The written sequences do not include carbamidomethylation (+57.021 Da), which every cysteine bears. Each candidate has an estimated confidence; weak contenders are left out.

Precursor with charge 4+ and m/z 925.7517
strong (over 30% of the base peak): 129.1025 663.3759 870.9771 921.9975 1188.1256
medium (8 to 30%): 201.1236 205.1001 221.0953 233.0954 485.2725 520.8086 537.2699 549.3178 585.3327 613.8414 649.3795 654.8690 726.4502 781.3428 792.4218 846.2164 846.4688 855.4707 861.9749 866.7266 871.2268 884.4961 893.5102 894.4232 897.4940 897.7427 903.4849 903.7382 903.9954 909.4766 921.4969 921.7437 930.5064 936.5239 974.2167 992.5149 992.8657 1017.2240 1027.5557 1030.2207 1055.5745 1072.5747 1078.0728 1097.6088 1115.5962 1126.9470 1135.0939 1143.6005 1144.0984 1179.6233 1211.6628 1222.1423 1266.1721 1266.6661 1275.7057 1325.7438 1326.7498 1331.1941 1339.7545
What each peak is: 221.10: y2 +MA | 537.27: y5 +SKT | 781.34: y7 +ED | 894.42: y8 +L | 1188.13: y21^2+ | 792.42: y21^3+ | 1266.17: y23^2+ +GV | 1072.57: y29^3+ | 485.27: b4 | 726.45: b6 +KI | 520.81: b9^2+ +ADK | 585.33: b10^2+ +E | 613.84: b11^2+ +G | 1325.74: b12 +V | 663.38: b12^2+ | 1275.71: b23^2+ | 1339.75: b24^2+ +K | 893.51: b24^3+ | 1126.95: b30^3+ | 1179.62: y21-17^2+ | 654.87: b12-17^2+ | 201.12: a2 | 921.50: p-17^4+ | 921.74: p-17^4+ isotope | 922.00: p-17^4+ 2nd isotope | 1266.67: y23^2+ isotope | 1326.75: b12 isotope
Candidate: DLKQKIADKEGVPVDQQRLIFAGKQLEDSKTMA - good
PTMs: none; Calculated mass: 3698.9665 Da; Mass error: +3.0 ppm; Precursor neutral mass: 3698.978 Da

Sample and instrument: Enzyme: Asp-N. For these measurements the instrument was Orbitrap Exploris 480 and fragmentation was done by HCD.